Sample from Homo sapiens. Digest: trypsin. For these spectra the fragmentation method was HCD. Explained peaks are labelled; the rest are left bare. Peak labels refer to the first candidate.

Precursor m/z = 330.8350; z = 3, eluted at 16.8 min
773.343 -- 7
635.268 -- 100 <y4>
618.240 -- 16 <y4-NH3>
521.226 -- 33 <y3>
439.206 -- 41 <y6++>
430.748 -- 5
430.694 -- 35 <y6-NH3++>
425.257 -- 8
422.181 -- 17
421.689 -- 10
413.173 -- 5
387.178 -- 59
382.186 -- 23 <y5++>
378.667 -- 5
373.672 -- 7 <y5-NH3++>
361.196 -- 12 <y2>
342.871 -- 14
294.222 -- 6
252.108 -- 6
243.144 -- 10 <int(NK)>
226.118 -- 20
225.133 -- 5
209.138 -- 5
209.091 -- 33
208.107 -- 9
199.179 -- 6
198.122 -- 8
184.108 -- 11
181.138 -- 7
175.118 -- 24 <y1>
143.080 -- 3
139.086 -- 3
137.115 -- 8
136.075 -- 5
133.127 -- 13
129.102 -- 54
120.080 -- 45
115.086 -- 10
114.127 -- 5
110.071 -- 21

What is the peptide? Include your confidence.
1) INKNC[+57.0215]WR | 0.99

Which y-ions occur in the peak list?
y1, y2, y3, y4, y5 and y6.